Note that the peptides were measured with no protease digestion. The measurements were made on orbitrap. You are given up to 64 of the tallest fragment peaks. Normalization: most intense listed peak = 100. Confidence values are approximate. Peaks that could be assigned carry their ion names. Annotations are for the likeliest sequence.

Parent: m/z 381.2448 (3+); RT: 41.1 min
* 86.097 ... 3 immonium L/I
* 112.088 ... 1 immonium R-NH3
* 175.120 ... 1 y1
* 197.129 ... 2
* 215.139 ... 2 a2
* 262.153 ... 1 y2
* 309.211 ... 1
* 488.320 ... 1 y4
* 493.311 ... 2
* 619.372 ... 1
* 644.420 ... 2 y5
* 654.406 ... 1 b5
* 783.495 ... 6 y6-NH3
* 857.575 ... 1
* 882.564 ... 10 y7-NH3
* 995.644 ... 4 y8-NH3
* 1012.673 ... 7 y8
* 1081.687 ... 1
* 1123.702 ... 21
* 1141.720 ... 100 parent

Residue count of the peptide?
It contains 9 residues.

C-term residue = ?
Arginine, i.e. R.

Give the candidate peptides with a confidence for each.
ELVRRILSR
Confidence: confident